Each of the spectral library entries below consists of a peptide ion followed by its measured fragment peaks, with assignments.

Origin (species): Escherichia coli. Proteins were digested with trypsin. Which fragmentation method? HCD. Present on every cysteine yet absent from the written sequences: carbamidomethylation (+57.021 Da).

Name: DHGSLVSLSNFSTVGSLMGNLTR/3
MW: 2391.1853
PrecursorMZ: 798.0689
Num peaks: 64
159.092 12
171.076 11
171.113 14
173.128 34
175.119 32 y1
183.149 20
185.165 13
199.181 12
200.139 30
201.123 22
211.144 25
215.139 20
219.080 11
226.836 61
226.868 25
228.135 18
233.166 12
243.135 16
330.060 25
410.025 28
428.037 75
508.003 100
560.316 44 y5
579.285 21 b11(2+)
585.286 12
609.302 23 b6
647.312 14
656.312 11
663.307 17
664.314 21 b13-H2O(2+)
691.357 46 y6
696.332 13 b7
748.897 34
762.382 23
765.396 15
791.407 14 b8-H2O
804.450 17 y7
808.922 14
809.421 19 b8
875.458 13
876.461 14
878.442 14 b9-H2O
879.425 15
891.475 28 y8
892.461 23 y17(2+)
896.450 12 b9
931.475 11 y9-NH3
942.462 19
948.495 86 y9
958.601 12
968.504 17
978.906 11
979.426 13
992.477 13 b10-H2O
1004.511 11
1005.507 15
1006.495 11
1010.491 23 b10
1047.557 21 y10
1148.612 12 y11
1197.579 13
1235.642 25 y12
1293.615 14
1367.690 19
Confidence: very high, 99%